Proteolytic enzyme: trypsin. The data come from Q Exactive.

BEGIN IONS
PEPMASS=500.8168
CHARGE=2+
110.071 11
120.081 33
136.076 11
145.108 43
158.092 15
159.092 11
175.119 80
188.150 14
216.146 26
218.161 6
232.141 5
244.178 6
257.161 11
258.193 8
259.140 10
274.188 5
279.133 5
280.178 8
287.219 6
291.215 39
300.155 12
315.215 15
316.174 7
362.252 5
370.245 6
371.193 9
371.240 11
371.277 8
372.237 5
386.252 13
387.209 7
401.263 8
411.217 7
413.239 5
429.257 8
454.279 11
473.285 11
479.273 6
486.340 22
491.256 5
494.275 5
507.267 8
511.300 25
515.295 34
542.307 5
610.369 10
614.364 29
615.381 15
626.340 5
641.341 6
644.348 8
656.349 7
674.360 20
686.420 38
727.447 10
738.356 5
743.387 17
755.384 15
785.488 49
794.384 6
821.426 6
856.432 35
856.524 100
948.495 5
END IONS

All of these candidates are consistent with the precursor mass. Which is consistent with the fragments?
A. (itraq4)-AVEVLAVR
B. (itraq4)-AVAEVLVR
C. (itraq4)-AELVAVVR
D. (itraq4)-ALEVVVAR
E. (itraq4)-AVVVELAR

B
Ion matches (b and y): 7 for A, 12 for B, 5 for C, 3 for D and 5 for E.

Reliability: very high, 99%
Fragment annotation: 175.119 is y1; 274.188 is y2; 486.340 is y4; 615.381 is y5; 686.420 is y6; 785.488 is y7; 216.146 is b1; 315.215 is b2; 386.252 is b3; 515.295 is b4; 614.364 is b5; 727.447 is b6; 158.092 is y1-NH3; 257.161 is y2-NH3; 370.245 is y3-NH3; 188.150 is a1; 287.219 is a2; 300.155 is internal-VAE; 413.239 is internal-AEVL; 145.108 is cleaved tag